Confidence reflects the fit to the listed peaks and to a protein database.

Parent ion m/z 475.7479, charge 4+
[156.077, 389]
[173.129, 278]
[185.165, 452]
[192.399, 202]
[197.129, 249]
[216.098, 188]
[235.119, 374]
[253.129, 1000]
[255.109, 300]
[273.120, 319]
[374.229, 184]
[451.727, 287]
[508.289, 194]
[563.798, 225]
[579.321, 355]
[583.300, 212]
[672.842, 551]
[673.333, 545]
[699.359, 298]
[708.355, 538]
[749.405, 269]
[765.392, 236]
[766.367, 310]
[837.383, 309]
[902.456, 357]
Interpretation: GSQLVASNQLHDAPTKPH - strong
PTMs: none | Chemical formula: C81H130N26O27 | Error: +1.4 ppm | Matched intensity: 60% | Backbone bonds with an ion: 8 of 17 | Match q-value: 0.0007 | Protein's organism: Mus musculus | Specificity: one end was not made by the enzyme | Stretches of unproven order: G1-Q3, L4-V5, S7-L10, D12-A13, P14-K16
Annotated peaks: 156.077 is y1, 216.098 is int. SQ, 235.119 is y2-H2O, 253.129 is y2, 255.109 is b3-H2O, 273.120 is b3, 451.727 is y8++, 579.321 is y5, 672.842 is y12++, 699.359 is y13-H2O++, 708.355 is y13++, 765.392 is y7, 902.456 is y8

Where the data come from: Sample organism: Mus musculus. Protein digestion was performed with trypsin. Spectra from Orbitrap Exploris 480, fragmentation method HCD.